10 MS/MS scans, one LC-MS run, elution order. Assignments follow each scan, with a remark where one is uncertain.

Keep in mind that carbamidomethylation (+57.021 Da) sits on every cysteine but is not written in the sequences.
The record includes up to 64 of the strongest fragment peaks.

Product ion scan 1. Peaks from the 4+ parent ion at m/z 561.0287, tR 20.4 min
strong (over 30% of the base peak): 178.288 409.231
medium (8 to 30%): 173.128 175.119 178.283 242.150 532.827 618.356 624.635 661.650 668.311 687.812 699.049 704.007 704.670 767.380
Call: IQQSINALHQHGM(+15.99)VSGDPHR
Est. probability: 90%
Annotated peaks: {"y(1)+": 175.119, "b(2)+": 242.150, "y(3)+": 409.231, "y(17)+++": 624.635, "y(6)+": 668.311, "y(7)+": 767.380}

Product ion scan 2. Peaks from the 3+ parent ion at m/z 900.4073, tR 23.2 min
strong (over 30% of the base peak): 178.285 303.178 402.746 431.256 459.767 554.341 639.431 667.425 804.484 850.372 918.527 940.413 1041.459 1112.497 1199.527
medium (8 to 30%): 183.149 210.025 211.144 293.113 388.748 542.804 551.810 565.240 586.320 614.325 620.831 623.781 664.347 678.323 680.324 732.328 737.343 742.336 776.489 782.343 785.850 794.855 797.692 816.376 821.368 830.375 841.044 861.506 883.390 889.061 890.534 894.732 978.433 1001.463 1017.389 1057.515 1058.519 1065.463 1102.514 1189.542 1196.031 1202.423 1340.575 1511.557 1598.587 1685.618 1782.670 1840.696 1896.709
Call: LPPASSSTTSGASNTSSTSQGDIM(+15.99)DQR
Est. probability: 90%
Annotated peaks: {"a(2)+": 183.149, "b(2)+": 211.144, "y(2)+": 303.178, "y(4)+": 565.240, "y(5)-CH4SO+": 614.325, "y(5)+": 678.323, "y(7)+": 850.372, "precursor-NH3+++": 894.732, "y(8)+": 978.433, "y(9)-CH4SO+": 1001.463, "b(12)+": 1057.515, "b(12)+ 13C": 1058.519, "y(9)+": 1065.463, "y(10)-CH4SO+": 1102.514, "y(11)-CH4SO+": 1189.542, "y(12)+": 1340.575}

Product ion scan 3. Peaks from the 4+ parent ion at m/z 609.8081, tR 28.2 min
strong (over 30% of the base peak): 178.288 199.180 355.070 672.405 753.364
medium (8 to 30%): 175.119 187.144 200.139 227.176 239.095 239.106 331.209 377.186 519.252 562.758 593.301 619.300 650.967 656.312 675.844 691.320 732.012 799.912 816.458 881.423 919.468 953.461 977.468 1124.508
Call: ILNKPMNM(+15.99)QLLGDAQPHTGGER
Est. probability: 45%
Other contenders: ILNKPM(+15.99)NMQLLGDAQPHTGGER (confidence 45%)
The fragments leave the site open.
Annotated peaks under the best match: {"y(1)+": 175.119, "a(2)+": 199.180, "b(2)+": 227.176, "y(7)++": 377.186, "y(5)+": 519.252, "y(11)++": 562.758, "y(12)++": 619.300, "y(6)+": 656.312, "y(13)++": 675.844, "y(7)+": 753.364, "y(8)+": 881.423, "y(11)+": 1124.508}

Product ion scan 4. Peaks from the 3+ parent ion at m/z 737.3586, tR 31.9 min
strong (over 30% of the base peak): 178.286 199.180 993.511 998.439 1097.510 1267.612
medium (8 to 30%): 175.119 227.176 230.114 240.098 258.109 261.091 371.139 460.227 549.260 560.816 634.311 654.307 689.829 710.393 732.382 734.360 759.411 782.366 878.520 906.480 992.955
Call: IIEQMEAQGIVSEQGHNGNR
Est. probability: 90%
Annotated peaks: {"y(1)+": 175.119, "a(2)+": 199.180, "b(2)+": 227.176, "int. EQ-CO": 230.114, "int. EQ-H2O": 240.098, "int. EQ": 258.109, "int. ME": 261.091, "y(4)+": 460.227, "y(10)++": 549.260, "y(12)++": 634.311, "y(6)+": 654.307, "y(13)-NH3++": 689.829, "y(7)+": 782.366, "y(9)+": 998.439, "y(10)+": 1097.510, "y(12)+": 1267.612}

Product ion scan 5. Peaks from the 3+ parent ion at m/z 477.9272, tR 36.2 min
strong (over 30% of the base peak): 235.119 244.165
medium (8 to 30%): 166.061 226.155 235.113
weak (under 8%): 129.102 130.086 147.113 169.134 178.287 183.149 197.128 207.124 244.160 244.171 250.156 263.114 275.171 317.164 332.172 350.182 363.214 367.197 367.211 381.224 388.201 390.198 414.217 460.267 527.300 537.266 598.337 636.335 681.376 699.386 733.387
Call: KGMPIATPVFDGAK
Est. probability: 90%
Annotated peaks: {"y(1)-H2O+": 129.102, "y(1)-NH3+": 130.086, "y(1)+": 147.113, "y(3)+": 275.171, "b(3)+": 317.164, "y(7)++": 367.197, "y(4)+": 390.198, "b(4)+": 414.217, "b(5)+": 527.300, "y(5)+": 537.266, "b(6)+": 598.337, "y(6)+": 636.335, "b(7)-H2O+": 681.376, "b(7)+": 699.386, "y(7)+": 733.387}

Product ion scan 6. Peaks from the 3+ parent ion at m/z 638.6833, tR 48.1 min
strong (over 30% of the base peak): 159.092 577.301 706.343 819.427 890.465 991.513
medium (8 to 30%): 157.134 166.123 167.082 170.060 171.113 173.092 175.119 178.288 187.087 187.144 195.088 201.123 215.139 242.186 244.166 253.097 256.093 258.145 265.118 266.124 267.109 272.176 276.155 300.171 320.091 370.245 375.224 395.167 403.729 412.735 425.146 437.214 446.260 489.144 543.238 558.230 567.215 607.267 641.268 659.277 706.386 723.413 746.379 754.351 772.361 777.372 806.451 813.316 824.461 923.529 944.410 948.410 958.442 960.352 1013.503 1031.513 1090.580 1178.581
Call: LKQPANATVTAIEMAVEK
Est. probability: 99%
Annotated peaks: {"b(2)+": 242.186, "y(2)-H2O+": 258.145, "y(2)+": 276.155, "b(3)+": 370.245, "y(3)+": 375.224, "b(8)-H2O++": 403.729, "b(8)++": 412.735, "y(4)+": 446.260, "y(5)+": 577.301, "y(6)+": 706.343, "b(7)-NH3+": 706.386, "b(7)+": 723.413, "b(8)-H2O+": 806.451, "y(7)+": 819.427, "b(8)+": 824.461, "y(8)+": 890.465, "b(9)+": 923.529, "y(9)+": 991.513, "y(10)+": 1090.580}

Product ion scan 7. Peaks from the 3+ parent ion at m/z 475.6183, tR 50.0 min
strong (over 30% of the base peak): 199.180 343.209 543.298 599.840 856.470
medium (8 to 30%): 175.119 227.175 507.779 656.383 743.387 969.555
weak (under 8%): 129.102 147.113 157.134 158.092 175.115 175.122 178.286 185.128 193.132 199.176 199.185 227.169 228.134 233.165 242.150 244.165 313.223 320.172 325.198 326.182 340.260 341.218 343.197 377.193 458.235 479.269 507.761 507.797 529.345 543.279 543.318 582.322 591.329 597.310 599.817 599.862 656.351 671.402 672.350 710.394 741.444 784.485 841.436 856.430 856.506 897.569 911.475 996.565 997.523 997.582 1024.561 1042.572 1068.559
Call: LLLAGVMLRDPAR
Est. probability: 99%
Annotated peaks: {"int. LA-CO": 157.134, "y(1)-NH3+": 158.092, "y(1)+": 175.119, "int. LA": 185.128, "a(2)+": 199.180, "b(2)+": 227.175, "int. AGV": 228.134, "int. LAG": 242.150, "y(3)-H2O+": 325.198, "y(3)-NH3+": 326.182, "b(3)+": 340.260, "int. LAGV": 341.218, "y(3)+": 343.209, "y(4)+": 458.235, "y(8)++": 479.269, "y(9)++": 507.779, "y(10)++": 543.298, "y(11)-NH3++": 591.329, "y(5)-NH3+": 597.310, "y(11)++": 599.840, "y(12)++": 656.383, "y(6)-NH3+": 710.394, "y(7)-NH3+": 841.436, "y(9)-NH3+": 997.523, "y(10)-NH3+": 1068.559}

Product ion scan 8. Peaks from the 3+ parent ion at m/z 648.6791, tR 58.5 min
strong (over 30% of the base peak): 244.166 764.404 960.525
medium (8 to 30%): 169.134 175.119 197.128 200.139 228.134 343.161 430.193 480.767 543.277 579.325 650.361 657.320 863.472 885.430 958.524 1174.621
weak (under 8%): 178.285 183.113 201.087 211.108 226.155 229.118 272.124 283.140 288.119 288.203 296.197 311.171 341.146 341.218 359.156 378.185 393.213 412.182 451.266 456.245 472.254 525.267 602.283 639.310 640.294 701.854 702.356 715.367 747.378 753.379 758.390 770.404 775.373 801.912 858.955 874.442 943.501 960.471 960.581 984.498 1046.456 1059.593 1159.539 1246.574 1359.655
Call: AAESALNIDVPVNAQYIR
Est. probability: 99%
Annotated peaks: {"int. VP-CO": 169.134, "y(1)+": 175.119, "int. VP": 197.128, "int. LN-CO": 200.139, "int. AE": 201.087, "int. LN": 228.134, "int. ID": 229.118, "b(3)+": 272.124, "int. AES": 288.119, "y(2)+": 288.203, "int. VPV": 296.197, "int. PVN": 311.171, "b(4)-H2O+": 341.146, "int. LNI": 341.218, "int. NID": 343.161, "b(4)+": 359.156, "b(5)-H2O+": 412.182, "b(5)+": 430.193, "y(3)+": 451.266, "int. LNID": 456.245, "y(8)-NH3++": 472.254, "y(8)++": 480.767, "b(6)-H2O+": 525.267, "b(6)+": 543.277, "y(4)+": 579.325, "b(7)-H2O+": 639.310, "b(7)-NH3+": 640.294, "y(5)+": 650.361, "b(7)+": 657.320, "y(6)-NH3+": 747.378, "b(8)-NH3+": 753.379, "y(6)+": 764.404, "b(8)+": 770.404, "y(7)+": 863.472, "b(9)+": 885.430, "y(8)-NH3+": 943.501, "y(8)+": 960.525, "b(10)+": 984.498, "y(9)+": 1059.593, "y(10)+": 1174.621}

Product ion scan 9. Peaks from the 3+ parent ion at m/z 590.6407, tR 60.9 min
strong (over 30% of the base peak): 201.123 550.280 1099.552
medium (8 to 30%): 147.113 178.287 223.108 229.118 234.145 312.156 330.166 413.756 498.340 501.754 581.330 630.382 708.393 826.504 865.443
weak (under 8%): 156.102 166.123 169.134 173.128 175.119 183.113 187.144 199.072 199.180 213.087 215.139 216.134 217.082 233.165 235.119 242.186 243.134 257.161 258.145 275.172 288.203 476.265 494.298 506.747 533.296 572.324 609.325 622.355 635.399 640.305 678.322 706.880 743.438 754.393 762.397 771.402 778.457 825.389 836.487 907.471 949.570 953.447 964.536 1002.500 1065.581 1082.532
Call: DIESLLPHNESLFQK
Est. probability: 99%
Annotated peaks: {"y(1)+": 147.113, "int. ES-H2O": 199.072, "a(2)+": 201.123, "int. IE-CO": 215.139, "int. ES": 217.082, "b(2)+": 229.118, "int. PH": 235.119, "int. IE": 243.134, "y(2)-H2O+": 257.161, "y(2)-NH3+": 258.145, "y(2)+": 275.172, "a(3)+": 330.166, "y(8)++": 501.754, "y(9)++": 550.280, "y(5)+": 622.355, "int. PHNESL": 678.322, "y(12)++": 706.880, "y(13)-H2O++": 762.397, "y(13)++": 771.402, "y(7)+": 865.443, "y(8)+": 1002.500, "y(9)-NH3+": 1082.532, "y(9)+": 1099.552}

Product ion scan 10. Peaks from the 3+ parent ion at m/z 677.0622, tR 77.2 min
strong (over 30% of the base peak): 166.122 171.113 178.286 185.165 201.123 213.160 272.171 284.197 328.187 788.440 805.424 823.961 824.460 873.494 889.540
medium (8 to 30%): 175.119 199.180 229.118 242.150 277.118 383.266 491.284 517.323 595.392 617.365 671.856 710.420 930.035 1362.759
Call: TVSIVSPSAAAVKPRRHPR
Est. probability: 60%
Annotated peaks: {"y(1)+": 175.119, "b(2)+": 201.123, "int. AAV": 242.150, "y(2)+": 272.171, "b(9)-H2O+": 824.460}

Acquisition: organism=Escherichia coli. The study develops and validates false-discovery-rate estimation for protein-protein interactions identified by crosslinking mass spectrometry in E. coli. In this dataset, complexes affinity-purified from E. coli K12 strains with endogenously SPA-tagged RpoB, NusG or YacL were crosslinked with the photoactivatable crosslinker sulfo-SDA. Crosslinked peptides were separated by size exclusion and acquired per fraction in duplicate injections to map the binding site of YacL on RNA polymerase. Anti-FLAG pulldown with TEV elution; sulfo-SDA crosslinking (50-1000 µM) with UV stimulation at 365 nm; LysC/trypsin digestion; Superdex peptide SEC fractionation; nanoLC on 50 cm EASY-Spray C18; Orbitrap Fusion Lumos DDA with HCD; xiSEARCH. Digestion: trypsin. Data acquired on Orbitrap Fusion Lumos.